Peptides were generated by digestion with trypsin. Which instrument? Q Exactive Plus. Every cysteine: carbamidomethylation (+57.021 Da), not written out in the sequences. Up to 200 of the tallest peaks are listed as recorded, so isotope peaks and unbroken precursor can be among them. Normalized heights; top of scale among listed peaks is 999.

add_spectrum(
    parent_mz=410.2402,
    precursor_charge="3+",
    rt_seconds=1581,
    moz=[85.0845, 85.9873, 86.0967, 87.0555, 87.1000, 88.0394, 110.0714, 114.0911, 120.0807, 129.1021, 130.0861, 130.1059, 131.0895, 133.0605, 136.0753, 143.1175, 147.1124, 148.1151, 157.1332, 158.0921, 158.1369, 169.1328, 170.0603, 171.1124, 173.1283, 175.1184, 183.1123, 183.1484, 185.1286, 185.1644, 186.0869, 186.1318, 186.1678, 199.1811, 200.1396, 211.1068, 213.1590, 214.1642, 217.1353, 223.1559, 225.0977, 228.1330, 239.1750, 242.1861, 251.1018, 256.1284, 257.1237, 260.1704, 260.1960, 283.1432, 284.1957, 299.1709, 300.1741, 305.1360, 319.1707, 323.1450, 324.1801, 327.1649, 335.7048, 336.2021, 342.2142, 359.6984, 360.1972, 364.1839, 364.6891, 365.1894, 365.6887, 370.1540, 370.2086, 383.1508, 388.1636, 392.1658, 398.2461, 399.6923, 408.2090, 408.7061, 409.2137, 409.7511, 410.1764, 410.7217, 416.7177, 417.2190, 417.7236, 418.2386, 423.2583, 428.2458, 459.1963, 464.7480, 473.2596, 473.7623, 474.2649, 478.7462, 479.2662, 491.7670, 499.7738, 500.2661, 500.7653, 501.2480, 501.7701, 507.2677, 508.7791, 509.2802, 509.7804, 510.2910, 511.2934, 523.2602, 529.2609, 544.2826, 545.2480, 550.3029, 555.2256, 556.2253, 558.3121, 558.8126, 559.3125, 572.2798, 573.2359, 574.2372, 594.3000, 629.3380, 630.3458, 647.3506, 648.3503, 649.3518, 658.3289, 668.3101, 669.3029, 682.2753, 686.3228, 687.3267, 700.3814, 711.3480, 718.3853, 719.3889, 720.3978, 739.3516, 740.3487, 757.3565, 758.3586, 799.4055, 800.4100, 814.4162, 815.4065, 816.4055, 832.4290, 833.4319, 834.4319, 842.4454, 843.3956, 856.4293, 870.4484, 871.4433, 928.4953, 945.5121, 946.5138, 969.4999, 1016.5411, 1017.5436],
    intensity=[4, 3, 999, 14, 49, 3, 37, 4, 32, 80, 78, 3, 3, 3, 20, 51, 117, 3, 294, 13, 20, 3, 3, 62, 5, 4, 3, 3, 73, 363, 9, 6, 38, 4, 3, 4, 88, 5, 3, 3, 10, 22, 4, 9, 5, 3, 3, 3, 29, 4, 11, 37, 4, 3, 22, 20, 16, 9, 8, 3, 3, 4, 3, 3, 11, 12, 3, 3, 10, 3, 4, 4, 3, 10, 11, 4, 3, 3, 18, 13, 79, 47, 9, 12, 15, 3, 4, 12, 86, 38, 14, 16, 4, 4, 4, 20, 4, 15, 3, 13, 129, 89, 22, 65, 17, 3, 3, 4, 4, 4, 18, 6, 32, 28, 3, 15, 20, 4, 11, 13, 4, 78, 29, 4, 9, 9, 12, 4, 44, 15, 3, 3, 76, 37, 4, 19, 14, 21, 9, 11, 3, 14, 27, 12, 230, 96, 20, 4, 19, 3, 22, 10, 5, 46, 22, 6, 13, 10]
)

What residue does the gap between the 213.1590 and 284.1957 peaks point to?
Gap 71.0367: alanine (A), residue mass 71.0371.

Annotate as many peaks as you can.
Imm-L/I at 86.0967; Imm-N at 87.0555; Imm-L/I 13C at 87.1000; Imm-H at 110.0714; y1-H2O at 129.1021; y1-NH3 at 130.0861; y1-H2O 13C at 130.1059; y1-NH3 13C at 131.0895; Imm-Y at 136.0753; internal VA-CO at 143.1175; y1 at 147.1124; y1 13C at 148.1151; internal AI-CO at 157.1332; internal NA-CO at 158.0921; internal AI-CO 13C at 158.1369; internal VA at 171.1124; internal AI at 185.1286; a2 at 185.1644; internal NA at 186.0869; internal AI 13C at 186.1318; a2 13C at 186.1678; internal IN-CO at 200.1396; b2 at 213.1590; b2 13C at 214.1642; internal HS at 225.0977; internal IN at 228.1330; y2-H2O at 242.1861; internal SY at 251.1018; y2 at 260.1960; b3 at 284.1957; internal AIN at 299.1709; internal AIN 13C at 300.1741; internal NAH at 323.1450; y5(2+) at 324.1801; y6(2+) at 359.6984; y6(2+) 13C at 360.1972; internal SYL at 364.1839; internal AINA at 370.2086; y7-NH3(2+) at 408.2090; internal NAHS at 410.1764; y7(2+) at 416.7177; y7(2+) 13C at 417.2190; y7(2+) 13C2 at 417.7236; y3 at 423.2583; internal AHSY at 459.1963; y8-NH3(2+) at 464.7480; y8(2+) at 473.2596; y8(2+) 13C at 473.7623; y8(2+) 13C2 at 474.2649; y9-H2O(2+) at 499.7738; y9-NH3(2+) at 500.2661; y9-NH3(2+) 13C at 500.7653; y9(2+) at 508.7791; y9(2+) 13C at 509.2802; y9(2+) 13C2 at 509.7804; y4 at 510.2910; y4 13C at 511.2934; y10(2+) at 558.3121; y10(2+) 13C at 558.8126; y10(2+) 13C2 at 559.3125; y5-H2O at 629.3380; y5-H2O 13C at 630.3458; y5 at 647.3506; y5 13C at 648.3503; y5 13C2 at 649.3518; y6-H2O at 700.3814; y6 at 718.3853; y6 13C at 719.3889; y6 13C2 at 720.3978; y7-H2O at 814.4162; y7-NH3 at 815.4065; y7-NH3 13C at 816.4055; y7 at 832.4290; y7 13C at 833.4319; y7 13C2 at 834.4319; y8 at 945.5121; y8 13C at 946.5138; y9 at 1016.5411; y9 13C at 1017.5436

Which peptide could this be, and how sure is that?
IVAINAHSYLK (confidence 0.99)